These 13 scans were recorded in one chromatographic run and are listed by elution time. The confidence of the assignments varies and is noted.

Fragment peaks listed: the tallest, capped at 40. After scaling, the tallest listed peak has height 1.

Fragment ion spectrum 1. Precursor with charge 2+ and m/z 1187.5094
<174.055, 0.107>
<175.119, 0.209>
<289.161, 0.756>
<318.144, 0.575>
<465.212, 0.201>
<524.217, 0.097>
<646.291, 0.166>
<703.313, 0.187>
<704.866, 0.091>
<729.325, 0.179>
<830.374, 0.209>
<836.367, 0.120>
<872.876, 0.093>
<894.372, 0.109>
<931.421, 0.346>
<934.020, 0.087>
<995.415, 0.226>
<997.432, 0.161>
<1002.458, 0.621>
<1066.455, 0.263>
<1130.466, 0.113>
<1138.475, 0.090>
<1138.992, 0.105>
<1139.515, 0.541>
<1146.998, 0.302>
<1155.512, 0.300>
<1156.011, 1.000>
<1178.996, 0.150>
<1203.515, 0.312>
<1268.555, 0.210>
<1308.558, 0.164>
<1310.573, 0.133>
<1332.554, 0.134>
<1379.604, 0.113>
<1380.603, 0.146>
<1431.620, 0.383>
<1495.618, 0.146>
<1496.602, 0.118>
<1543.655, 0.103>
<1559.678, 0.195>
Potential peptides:
- VW[Dioxidation]FTGQQYEHATTM[Oxidation]NQDNR [very likely]
Mods: dioxidation on W2 and oxidation on M14; Molecular formula: C100H144N30O36S; Error: -1.6 ppm
Fragment annotation:
* 175.119 = y1 +R
* 289.161 = y2 +N
* 646.291 = y5 +NQD
* 894.372 = y7 +TM[Oxidation]
* 995.415 = y8 +T
* 1066.455 = y9 +A
* 1203.515 = y10 +H
* 1332.554 = y11 +E
* 1495.618 = y12 +Y
* 318.144 = b2 +VW[Dioxidation]
* 465.212 = b3 +F
* 1308.558 = b10
* 1379.604 = b11 +A
* 729.325 = y6-CH4SO
* 830.374 = y7-CH4SO
* 931.421 = y8-CH4SO
* 1002.458 = y9-CH4SO
* 1139.515 = y10-CH4SO
* 1268.555 = y11-CH4SO
* 1431.620 = y12-CH4SO
* 1559.678 = y13-CH4SO
* 1155.512 = p-CH4SO²⁺
* 1178.996 = p-NH3²⁺
* 1380.603 = b11 iso1

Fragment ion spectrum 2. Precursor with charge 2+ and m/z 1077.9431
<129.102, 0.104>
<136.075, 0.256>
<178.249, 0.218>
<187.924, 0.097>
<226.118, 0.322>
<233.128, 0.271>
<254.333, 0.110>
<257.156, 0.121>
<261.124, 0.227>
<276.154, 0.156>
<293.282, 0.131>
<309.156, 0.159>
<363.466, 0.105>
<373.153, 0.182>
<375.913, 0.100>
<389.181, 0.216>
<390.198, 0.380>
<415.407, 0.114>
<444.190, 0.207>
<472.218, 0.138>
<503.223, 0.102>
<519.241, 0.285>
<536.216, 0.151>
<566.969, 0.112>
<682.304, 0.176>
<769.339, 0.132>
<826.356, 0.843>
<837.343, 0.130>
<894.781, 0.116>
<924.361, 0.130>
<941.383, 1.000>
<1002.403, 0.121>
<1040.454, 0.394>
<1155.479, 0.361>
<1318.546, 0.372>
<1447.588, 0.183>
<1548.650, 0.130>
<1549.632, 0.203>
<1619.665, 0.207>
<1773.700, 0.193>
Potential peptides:
- YPQM[Oxidation]ATEYDVN[Deamidated]GSYENEK [near certain]
Mods: oxidation on M4 and deamidation on N11; Molecular formula: C92H131N21O37S; Error: -0.9 ppm
Fragment annotation:
* 276.154 = y2 +EK
* 390.198 = y3 +N
* 519.241 = y4 +E
* 682.304 = y5 +Y
* 769.339 = y6 +S
* 826.356 = y7 +G
* 941.383 = y8 +N[Deamidated]
* 1040.454 = y9 +V
* 1155.479 = y10 +D
* 1318.546 = y11 +Y
* 1447.588 = y12 +E
* 1619.665 = y14 +AT
* 261.124 = b2 +YP
* 389.181 = b3 +Q
* 536.216 = b4 +M[Oxidation]
* 837.343 = b7 +ATE
* 129.102 = y1-H2O
* 924.361 = y8-NH3
* 472.218 = b4-CH4SO
* 233.128 = a2
* 226.118 = int PQ
* 373.153 = int PQM[Oxidation]
* 444.190 = int PQM[Oxidation]A
* 136.075 = immonium Y

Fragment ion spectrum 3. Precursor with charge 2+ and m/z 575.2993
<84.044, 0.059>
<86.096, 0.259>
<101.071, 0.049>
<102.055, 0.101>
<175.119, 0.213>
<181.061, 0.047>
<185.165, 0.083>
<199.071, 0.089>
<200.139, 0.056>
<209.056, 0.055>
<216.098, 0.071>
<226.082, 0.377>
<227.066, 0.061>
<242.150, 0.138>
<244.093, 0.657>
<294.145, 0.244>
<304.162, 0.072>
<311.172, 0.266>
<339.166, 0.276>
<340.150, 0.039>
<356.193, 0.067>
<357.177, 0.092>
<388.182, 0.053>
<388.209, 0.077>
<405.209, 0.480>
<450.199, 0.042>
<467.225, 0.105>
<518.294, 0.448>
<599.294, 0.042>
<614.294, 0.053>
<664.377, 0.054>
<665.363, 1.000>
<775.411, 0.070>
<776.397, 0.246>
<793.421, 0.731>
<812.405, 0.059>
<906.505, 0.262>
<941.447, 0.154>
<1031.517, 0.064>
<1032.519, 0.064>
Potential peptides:
- ENIQFITQ[Deamidated]R [near certain]
Mods: deamidation on Q8; Molecular formula: C50H80N14O17; Error: +1.3 ppm
Fragment annotation:
* 175.119 = y1 +R
* 304.162 = y2 +Q[Deamidated]
* 405.209 = y3 +T
* 518.294 = y4 +I
* 665.363 = y5 +F
* 793.421 = y6 +Q
* 906.505 = y7 +I
* 244.093 = b2 +EN
* 357.177 = b3 +I
* 388.182 = y3-NH3
* 775.411 = y6-H2O
* 776.397 = y6-NH3
* 388.209 = y6-H2O²⁺
* 226.082 = b2-H2O
* 227.066 = b2-NH3
* 339.166 = b3-H2O
* 340.150 = b3-NH3
* 467.225 = b4-H2O
* 614.294 = b5-H2O
* 102.055 = a1
* 216.098 = a2
* 242.150 = int IQ
* 356.193 = int NIQ
* 84.044 = immonium E-H2O
* 86.096 = immonium L/I
* 101.071 = immonium Q

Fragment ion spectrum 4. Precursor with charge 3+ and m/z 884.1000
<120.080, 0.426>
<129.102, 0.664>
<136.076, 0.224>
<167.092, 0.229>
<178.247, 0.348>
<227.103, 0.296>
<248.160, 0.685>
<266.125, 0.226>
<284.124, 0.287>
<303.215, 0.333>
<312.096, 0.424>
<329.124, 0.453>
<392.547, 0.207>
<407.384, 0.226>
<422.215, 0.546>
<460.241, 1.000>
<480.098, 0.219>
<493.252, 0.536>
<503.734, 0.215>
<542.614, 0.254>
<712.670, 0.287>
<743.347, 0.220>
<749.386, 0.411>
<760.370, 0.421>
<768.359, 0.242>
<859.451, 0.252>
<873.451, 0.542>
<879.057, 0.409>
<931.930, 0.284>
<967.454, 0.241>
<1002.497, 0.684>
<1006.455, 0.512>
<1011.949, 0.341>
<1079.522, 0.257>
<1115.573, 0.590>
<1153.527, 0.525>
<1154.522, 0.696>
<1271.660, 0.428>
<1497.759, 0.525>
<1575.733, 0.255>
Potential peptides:
- LNH[Carbamidomethyl]APEATDFPEGVIELNNNDRK [long shot]
Fragment annotation:
* 303.215 = y2 +RK
* 760.370 = y6
* 873.451 = y7 +L
* 1002.497 = y8 +E
* 1115.573 = y9 +I
* 1271.660 = y11 +GV
* 1497.759 = y13 +PE
* 749.386 = y13²⁺
* 1079.522 = y19²⁺
* 422.215 = b3 +LNH[Carbamidomethyl]
* 493.252 = b4 +A
* 1006.455 = b9
* 503.734 = b9²⁺
* 1153.527 = b10 +F
* 768.359 = b14²⁺
* 129.102 = y1-H2O
* 743.347 = y6-NH3
* 227.103 = int PE
* 266.125 = int H[Carbamidomethyl]A
* 284.124 = int PEG
* 120.080 = immonium F
* 1154.522 = b10 iso1

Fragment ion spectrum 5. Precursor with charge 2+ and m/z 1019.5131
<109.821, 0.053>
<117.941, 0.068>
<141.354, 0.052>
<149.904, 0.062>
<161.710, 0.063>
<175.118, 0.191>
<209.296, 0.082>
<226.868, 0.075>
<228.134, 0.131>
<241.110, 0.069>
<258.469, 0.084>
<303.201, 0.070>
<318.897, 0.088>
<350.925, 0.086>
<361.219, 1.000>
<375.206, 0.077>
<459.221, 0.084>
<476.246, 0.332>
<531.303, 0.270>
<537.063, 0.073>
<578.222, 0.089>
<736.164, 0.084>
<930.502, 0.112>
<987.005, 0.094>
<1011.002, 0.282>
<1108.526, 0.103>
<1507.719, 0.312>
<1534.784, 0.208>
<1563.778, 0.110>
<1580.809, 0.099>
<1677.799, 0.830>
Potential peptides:
- GAVFRPGMYEVGGQIN[Deamidated]SVR [very likely]
Mods: deamidation on N16; Molecular formula: C89H140N26O27S; Error: +0.7 ppm
Fragment annotation:
* 175.118 = y1 +R
* 361.219 = y3 +SV
* 476.246 = y4 +N[Deamidated]
* 930.502 = y9
* 1507.719 = y14
* 228.134 = b3 +GAV
* 375.206 = b4 +F
* 531.303 = b5 +R
* 1108.526 = b10
* 1677.799 = b16
* 459.221 = y4-NH3
* 1011.002 = p-NH3²⁺

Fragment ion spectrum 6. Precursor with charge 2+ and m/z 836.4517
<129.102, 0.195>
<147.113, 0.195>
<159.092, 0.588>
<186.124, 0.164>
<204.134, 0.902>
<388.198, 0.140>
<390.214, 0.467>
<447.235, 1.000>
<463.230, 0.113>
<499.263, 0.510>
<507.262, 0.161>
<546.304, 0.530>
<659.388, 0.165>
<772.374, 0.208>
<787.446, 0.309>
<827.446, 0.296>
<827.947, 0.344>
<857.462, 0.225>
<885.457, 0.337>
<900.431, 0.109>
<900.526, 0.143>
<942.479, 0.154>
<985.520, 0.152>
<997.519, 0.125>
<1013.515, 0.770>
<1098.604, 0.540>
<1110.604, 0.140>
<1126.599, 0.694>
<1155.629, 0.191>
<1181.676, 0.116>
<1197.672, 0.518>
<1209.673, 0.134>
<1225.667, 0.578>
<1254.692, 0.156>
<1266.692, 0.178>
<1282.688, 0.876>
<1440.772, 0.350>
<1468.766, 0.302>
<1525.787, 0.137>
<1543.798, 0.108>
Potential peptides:
- INRDW[Oxidation]AIGAIVGWGK [likely]
Fragment annotation:
* 147.113 = y1 +K
* 204.134 = y2 +G
* 390.214 = y3 +W
* 447.235 = y4 +G
* 546.304 = y5 +V
* 659.388 = y6 +I
* 787.446 = y8 +GA
* 900.526 = y9 +I
* 499.263 = b4
* 772.374 = b6 +W[Oxidation]A
* 885.457 = b7 +I
* 942.479 = b8 +G
* 1013.515 = b9 +A
* 507.262 = b9²⁺
* 1126.599 = b10 +I
* 1225.667 = b11 +V
* 1282.688 = b12 +G
* 1468.766 = b13 +W
* 1525.787 = b14 +G
* 129.102 = y1-H2O
* 186.124 = y2-H2O
* 463.230 = b8-NH3²⁺
* 857.462 = a7
* 985.520 = a9
* 1098.604 = a10
* 1197.672 = a11
* 1254.692 = a12
* 1440.772 = a13
* 827.446 = p-H2O²⁺
* 159.092 = immonium W
* 827.947 = p-H2O²⁺ iso1

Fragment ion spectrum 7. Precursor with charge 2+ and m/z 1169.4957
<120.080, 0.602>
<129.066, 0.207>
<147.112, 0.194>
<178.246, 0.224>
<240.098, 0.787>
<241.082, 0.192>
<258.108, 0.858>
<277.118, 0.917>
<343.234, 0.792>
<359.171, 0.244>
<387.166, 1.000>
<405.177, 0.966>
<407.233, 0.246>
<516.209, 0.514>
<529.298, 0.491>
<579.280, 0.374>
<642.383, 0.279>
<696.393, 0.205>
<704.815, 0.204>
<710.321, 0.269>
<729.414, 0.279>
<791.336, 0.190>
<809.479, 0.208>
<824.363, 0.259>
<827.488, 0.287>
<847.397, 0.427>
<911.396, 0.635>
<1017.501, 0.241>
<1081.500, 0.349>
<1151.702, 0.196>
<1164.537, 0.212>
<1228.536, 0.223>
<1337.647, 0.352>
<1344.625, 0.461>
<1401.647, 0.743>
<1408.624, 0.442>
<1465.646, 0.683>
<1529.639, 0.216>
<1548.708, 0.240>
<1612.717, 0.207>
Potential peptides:
- EQFEQFGPMM[Dioxidation]GLSNMGDM[Oxidation]IK [toss-up]
- EQFEQFGPM[Dioxidation]MGLSNMGDM[Oxidation]IK [toss-up]
Same sequence; the site is what is uncertain.
Fragment annotation (top candidate):
* 147.112 = y1 +K
* 407.233 = y3 +M[Oxidation]I
* 579.280 = y5 +GD
* 710.321 = y6 +M
* 824.363 = y7 +N
* 911.396 = y8 +S
* 1081.500 = y10 +GL
* 1529.639 = y14
* 258.108 = b2 +EQ
* 405.177 = b3 +F
* 343.234 = y3-CH4SO
* 847.397 = y8-CH4SO
* 1017.501 = y10-CH4SO
* 1408.624 = y13-CH4SO
* 1465.646 = y14-CH4SO
* 1612.717 = y15-CH4SO
* 240.098 = b2-H2O
* 241.082 = b2-NH3
* 387.166 = b3-H2O
* 516.209 = b4-H2O
* 791.336 = b6-H2O
* 277.118 = int FE
* 120.080 = immonium F

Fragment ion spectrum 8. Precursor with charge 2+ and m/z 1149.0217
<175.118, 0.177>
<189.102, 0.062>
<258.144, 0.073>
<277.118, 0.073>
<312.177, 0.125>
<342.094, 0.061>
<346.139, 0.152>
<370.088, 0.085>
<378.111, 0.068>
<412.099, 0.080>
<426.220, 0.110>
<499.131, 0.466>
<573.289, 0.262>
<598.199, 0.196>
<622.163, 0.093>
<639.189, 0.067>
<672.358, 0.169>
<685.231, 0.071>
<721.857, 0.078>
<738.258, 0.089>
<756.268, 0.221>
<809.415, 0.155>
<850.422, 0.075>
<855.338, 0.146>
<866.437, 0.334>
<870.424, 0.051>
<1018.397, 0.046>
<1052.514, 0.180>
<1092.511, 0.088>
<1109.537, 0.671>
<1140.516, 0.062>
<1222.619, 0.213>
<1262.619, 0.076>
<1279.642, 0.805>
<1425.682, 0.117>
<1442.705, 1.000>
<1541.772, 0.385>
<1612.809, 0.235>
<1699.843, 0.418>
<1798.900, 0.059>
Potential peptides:
- C[Cysteinyl]FEVSAVYGLGWGHVFNHR [very likely]
Mods: cysteinylation on C1; Molecular formula: C104H145N29O27S2; Error: -0.8 ppm
Fragment annotation:
* 175.118 = y1 +R
* 312.177 = y2 +H
* 426.220 = y3 +N
* 573.289 = y4 +F
* 672.358 = y5 +V
* 809.415 = y6 +H
* 866.437 = y7 +G
* 1052.514 = y8 +W
* 1109.537 = y9 +G
* 1222.619 = y10 +L
* 1279.642 = y11 +G
* 1442.705 = y12 +Y
* 721.857 = y12²⁺
* 1541.772 = y13 +V
* 1612.809 = y14 +A
* 1699.843 = y15 +S
* 850.422 = y15²⁺
* 1798.900 = y16 +V
* 370.088 = b2 +C[Cysteinyl]F
* 499.131 = b3 +E
* 598.199 = b4 +V
* 685.231 = b5 +S
* 756.268 = b6 +A
* 855.338 = b7 +V
* 1018.397 = b8 +Y
* 1092.511 = y9-NH3
* 1262.619 = y11-NH3
* 1425.682 = y12-NH3
* 738.258 = b6-H2O
* 342.094 = a2
* 1140.516 = p-NH3²⁺
* 258.144 = int VSA
* 277.118 = int FE

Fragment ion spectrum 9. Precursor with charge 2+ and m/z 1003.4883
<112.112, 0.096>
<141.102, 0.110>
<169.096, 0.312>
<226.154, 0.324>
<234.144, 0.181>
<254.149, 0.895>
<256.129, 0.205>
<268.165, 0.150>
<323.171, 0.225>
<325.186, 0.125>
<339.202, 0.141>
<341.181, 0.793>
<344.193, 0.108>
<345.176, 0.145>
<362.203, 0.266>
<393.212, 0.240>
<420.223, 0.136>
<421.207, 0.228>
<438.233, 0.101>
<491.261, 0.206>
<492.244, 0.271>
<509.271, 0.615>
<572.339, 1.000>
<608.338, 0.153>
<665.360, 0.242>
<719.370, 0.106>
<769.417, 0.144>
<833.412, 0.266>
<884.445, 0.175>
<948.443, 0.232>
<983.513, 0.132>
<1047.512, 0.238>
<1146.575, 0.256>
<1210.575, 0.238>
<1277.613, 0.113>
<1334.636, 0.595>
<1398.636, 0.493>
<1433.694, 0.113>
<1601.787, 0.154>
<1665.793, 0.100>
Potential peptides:
- [Delta:H(2)C(2)]-INSPAVGMYVDNM[Oxidation]PIQSK [very likely]
Mods: an acetaldehyde adduct on the N-terminus and oxidation on M13; Error: -1.4 ppm
Fragment annotation:
* 234.144 = y2 +SK
* 362.203 = y3 +Q
* 572.339 = y5 +PI
* 719.370 = y6 +M[Oxidation]
* 833.412 = y7 +N
* 948.443 = y8 +D
* 1047.512 = y9 +V
* 1210.575 = y10 +Y
* 1398.636 = y12 +GM
* 1665.793 = y15 +PAV
* 254.149 = b2 +[Delta:H(2)C(2)]-IN
* 341.181 = b3 +S
* 438.233 = b4 +P
* 509.271 = b5 +A
* 608.338 = b6 +V
* 665.360 = b7 +G
* 344.193 = y3-H2O
* 345.176 = y3-NH3
* 769.417 = y7-CH4SO
* 884.445 = y8-CH4SO
* 983.513 = y9-CH4SO
* 1146.575 = y10-CH4SO
* 1277.613 = y11-CH4SO
* 1334.636 = y12-CH4SO
* 1601.787 = y15-CH4SO
* 323.171 = b3-H2O
* 420.223 = b4-H2O
* 421.207 = b4-NH3
* 491.261 = b5-H2O
* 492.244 = b5-NH3
* 112.112 = a1
* 226.154 = a2
* 141.102 = int PA-CO
* 169.096 = int PA
* 256.129 = int SPA
* 268.165 = int PAV
* 325.186 = int PAVG
* 339.202 = int PIQ

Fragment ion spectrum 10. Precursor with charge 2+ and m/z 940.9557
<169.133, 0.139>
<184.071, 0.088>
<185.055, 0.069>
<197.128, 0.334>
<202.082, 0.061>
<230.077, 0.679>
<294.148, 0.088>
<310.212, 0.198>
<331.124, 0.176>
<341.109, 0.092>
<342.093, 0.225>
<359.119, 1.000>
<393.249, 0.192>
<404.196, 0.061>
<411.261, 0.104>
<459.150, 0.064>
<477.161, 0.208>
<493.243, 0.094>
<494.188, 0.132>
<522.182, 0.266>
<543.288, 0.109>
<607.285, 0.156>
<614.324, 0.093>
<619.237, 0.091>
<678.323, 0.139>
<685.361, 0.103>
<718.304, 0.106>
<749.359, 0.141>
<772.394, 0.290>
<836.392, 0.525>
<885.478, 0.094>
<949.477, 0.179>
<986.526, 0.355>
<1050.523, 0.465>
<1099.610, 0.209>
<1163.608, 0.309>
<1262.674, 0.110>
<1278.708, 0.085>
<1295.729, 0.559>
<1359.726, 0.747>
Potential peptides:
- NN[Deamidated]EYPVITISAANAQM[Oxidation]K [toss-up]
- N[Deamidated]NEYPVITISAANAQM[Oxidation]K [toss-up]
Same sequence; the site is what is uncertain.
Fragment annotation (top candidate):
* 294.148 = y2 +M[Oxidation]K
* 493.243 = y4 +AQ
* 607.285 = y5 +N
* 678.323 = y6 +A
* 749.359 = y7 +A
* 836.392 = y8 +S
* 949.477 = y9 +I
* 1050.523 = y10 +T
* 1163.608 = y11 +I
* 1262.674 = y12 +V
* 1359.726 = y13 +P
* 230.077 = b2 +NN[Deamidated]
* 359.119 = b3 +E
* 522.182 = b4 +Y
* 619.237 = b5 +P
* 718.304 = b6 +V
* 404.196 = y3-H2O
* 543.288 = y5-CH4SO
* 614.324 = y6-CH4SO
* 685.361 = y7-CH4SO
* 772.394 = y8-CH4SO
* 885.478 = y9-CH4SO
* 986.526 = y10-CH4SO
* 1099.610 = y11-CH4SO
* 1295.729 = y13-CH4SO
* 341.109 = b3-H2O
* 342.093 = b3-NH3
* 202.082 = a2
* 331.124 = a3
* 494.188 = a4
* 169.133 = int PV-CO
* 197.128 = int PV
* 310.212 = int PVI
* 411.261 = int PVIT

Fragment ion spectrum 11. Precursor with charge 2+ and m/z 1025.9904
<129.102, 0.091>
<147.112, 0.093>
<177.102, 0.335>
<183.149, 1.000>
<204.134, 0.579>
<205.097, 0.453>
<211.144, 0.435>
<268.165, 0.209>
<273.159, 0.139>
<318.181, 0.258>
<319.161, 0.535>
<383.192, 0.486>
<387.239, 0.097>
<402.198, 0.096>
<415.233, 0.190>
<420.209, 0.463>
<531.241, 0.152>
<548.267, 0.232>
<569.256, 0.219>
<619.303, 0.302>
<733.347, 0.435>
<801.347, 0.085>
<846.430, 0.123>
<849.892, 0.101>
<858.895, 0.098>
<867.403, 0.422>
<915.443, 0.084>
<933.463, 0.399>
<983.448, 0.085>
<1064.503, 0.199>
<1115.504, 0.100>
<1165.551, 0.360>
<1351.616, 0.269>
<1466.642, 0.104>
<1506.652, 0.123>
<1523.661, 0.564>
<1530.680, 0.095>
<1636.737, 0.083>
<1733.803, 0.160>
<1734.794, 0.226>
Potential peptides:
- GFLPIGDGETMSLNAQTN[Deamidated]GK [near certain]
Mods: deamidation on N18; Molecular formula: C87H139N23O32S; Error: -0.7 ppm
Fragment annotation:
* 147.112 = y1 +K
* 204.134 = y2 +G
* 319.161 = y3 +N[Deamidated]
* 420.209 = y4 +T
* 548.267 = y5 +Q
* 619.303 = y6 +A
* 733.347 = y7 +N
* 846.430 = y8 +L
* 933.463 = y9 +S
* 1064.503 = y10 +M
* 1165.551 = y11 +T
* 1351.616 = y13 +GE
* 1466.642 = y14 +D
* 1523.661 = y15 +G
* 1636.737 = y16 +I
* 1733.803 = y17 +P
* 867.403 = y17²⁺
* 205.097 = b2 +GF
* 318.181 = b3 +L
* 415.233 = b4 +P
* 129.102 = y1-H2O
* 402.198 = y4-H2O
* 531.241 = y5-NH3
* 915.443 = y9-H2O
* 858.895 = y17-NH3²⁺
* 177.102 = a2
* 387.239 = a4
* 183.149 = int LP-CO
* 211.144 = int LP
* 268.165 = int PIG
* 383.192 = int PIGD
* 569.256 = int PIGDGE
* 1734.794 = y17 iso1

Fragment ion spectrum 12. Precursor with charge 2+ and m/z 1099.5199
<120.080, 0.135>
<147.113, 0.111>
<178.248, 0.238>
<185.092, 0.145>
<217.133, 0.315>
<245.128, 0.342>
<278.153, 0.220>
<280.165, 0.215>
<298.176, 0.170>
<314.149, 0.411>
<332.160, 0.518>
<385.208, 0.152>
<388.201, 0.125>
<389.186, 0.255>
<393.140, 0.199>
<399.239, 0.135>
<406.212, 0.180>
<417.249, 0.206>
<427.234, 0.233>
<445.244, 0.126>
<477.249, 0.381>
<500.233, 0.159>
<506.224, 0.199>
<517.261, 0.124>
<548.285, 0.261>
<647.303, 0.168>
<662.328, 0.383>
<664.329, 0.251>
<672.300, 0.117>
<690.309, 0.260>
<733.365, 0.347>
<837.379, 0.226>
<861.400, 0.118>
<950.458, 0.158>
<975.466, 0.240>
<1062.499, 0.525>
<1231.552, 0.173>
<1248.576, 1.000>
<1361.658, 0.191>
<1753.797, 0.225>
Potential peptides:
- FPSISDW[Trp->Kynurenin]IWSNQANAAQMK [very likely]
Mods: oxidation to kynurenine on W7; Molecular formula: C98H144N26O30S; Error: -0.5 ppm
Fragment annotation:
* 147.113 = y1 +K
* 278.153 = y2 +M
* 406.212 = y3 +Q
* 477.249 = y4 +A
* 548.285 = y5 +A
* 662.328 = y6 +N
* 733.365 = y7 +A
* 975.466 = y9 +NQ
* 1062.499 = y10 +S
* 1248.576 = y11 +W
* 1361.658 = y12 +I
* 1753.797 = y15 +SDW[Trp->Kynurenin]
* 245.128 = b2 +FP
* 332.160 = b3 +S
* 445.244 = b4 +I
* 647.303 = b6 +SD
* 837.379 = b7 +W[Trp->Kynurenin]
* 950.458 = b8 +I
* 388.201 = y3-H2O
* 389.186 = y3-NH3
* 1231.552 = y11-NH3
* 314.149 = b3-H2O
* 427.234 = b4-H2O
* 217.133 = a2
* 417.249 = a4
* 185.092 = int PS
* 280.165 = int PSI-H2O
* 298.176 = int PSI
* 385.208 = int PSIS
* 393.140 = int SDW[Trp->Kynurenin]
* 500.233 = int PSISD
* 506.224 = int ISDW[Trp->Kynurenin]
* 690.309 = int PSISDW[Trp->Kynurenin]
* 120.080 = immonium F

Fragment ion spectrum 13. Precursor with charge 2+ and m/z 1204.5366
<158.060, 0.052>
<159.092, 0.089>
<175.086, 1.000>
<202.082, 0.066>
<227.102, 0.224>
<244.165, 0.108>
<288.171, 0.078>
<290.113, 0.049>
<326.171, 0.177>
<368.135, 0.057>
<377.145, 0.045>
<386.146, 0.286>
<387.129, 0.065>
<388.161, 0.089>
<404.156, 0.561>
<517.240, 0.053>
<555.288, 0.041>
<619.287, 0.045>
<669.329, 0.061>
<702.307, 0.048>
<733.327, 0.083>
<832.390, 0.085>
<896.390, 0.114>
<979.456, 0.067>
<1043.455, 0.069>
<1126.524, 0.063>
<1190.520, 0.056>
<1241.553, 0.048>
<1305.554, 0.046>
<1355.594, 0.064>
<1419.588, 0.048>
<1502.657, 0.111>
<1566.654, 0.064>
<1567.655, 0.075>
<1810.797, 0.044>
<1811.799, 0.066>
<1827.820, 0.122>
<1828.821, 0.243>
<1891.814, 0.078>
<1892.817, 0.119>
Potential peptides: unassigned

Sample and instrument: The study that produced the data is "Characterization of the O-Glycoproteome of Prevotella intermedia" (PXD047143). The biological source of the sample is Prevotella intermedia ATCC 25611 = DSM 20706. Cells lysed and fractionated; SDS-PAGE into 12 gel segments, in-gel trypsin digestion; Dionex UHPLC with Orbitrap Fusion Lumos, FAIMS, HCD/CID/ETD/EThcD. Sample conditions: strain: ATCC 25611. The enzyme used for digestion was trypsin. Instrument = Orbitrap Fusion Lumos.